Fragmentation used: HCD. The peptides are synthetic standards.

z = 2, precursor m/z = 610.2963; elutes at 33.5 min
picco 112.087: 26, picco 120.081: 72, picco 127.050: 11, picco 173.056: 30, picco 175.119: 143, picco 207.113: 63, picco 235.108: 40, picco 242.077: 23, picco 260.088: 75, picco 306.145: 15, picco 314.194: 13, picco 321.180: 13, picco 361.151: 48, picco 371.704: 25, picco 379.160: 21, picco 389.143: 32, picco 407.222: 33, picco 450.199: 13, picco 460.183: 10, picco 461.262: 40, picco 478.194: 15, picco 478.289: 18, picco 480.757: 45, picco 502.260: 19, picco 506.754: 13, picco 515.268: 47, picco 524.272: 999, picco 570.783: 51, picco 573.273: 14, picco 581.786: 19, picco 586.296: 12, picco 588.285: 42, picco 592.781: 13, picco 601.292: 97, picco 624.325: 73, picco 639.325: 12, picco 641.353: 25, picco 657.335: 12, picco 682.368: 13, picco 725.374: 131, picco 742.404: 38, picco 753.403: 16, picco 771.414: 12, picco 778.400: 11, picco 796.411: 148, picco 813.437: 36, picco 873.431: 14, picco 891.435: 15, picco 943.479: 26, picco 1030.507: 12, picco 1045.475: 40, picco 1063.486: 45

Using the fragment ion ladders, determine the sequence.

In neutral form, the 2+ precursor at m/z 610.2963 has a mass of 1218.578 Da.

In the y series, reading runs from the C-terminus and begins at water plus a proton (19.018):
y1 175.119: +156.101 = R
y3 478.289: +303.170 = a mass that would fit F + R
y4 641.353: +163.064 = Y
y5 742.404: +101.051 = T
y6 813.437: +71.033 = A
From the final y ion to the full peptide (MH+): 406.15 = a gap that this step does not resolve

The b ions, taken from the N-terminus, build up from a proton (1.007):
b2 173.056: +172.049 = a mass that would fit D + G
b3 260.088: +87.032 = S
b5 478.194: +218.106 = a mass that would fit A + F
b 1045.475: +567.281 = a gap that this step does not resolve
Final b -> MH+ less water: 156.10 = R

b 260.088 plus y 813.437 differs from the neutral mass plus two protons by 147.07 = F

What the steps support is [gap 172.049]SFATY[gap 303.170]R; they leave the rest open.

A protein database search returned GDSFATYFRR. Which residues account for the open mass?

172.049 Da is GD, whose residues add up to 172.048.
303.170 Da is FR, whose residues add up to 303.170.
Calculated mass 1218.578 Da; observed 1218.578 Da.

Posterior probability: 0.99
Labelled peaks:
112.087	imm(R-NH3)
120.081	imm(F)
173.056	b2
175.119	y1
207.113	internal SF-CO
235.108	internal SF
242.077	b3-H2O
260.088	b3
306.145	internal SFA
314.194	y2-NH3
371.704	y5^2
389.143	b4-H2O
407.222	y6^2
450.199	a5
460.183	b5-H2O
461.262	y3-NH3
478.194	b5
478.289	y3
480.757	y7^2
515.268	y8-H2O^2
524.272	y8^2
573.273	y9-NH3^2
581.786	y9^2
601.292	prec-H2O^2
624.325	y4-NH3
641.353	y4
725.374	y5-NH3
742.404	y5
796.411	y6-NH3
813.437	y6
943.479	y7-NH3
1030.507	y8-NH3
1045.475	b9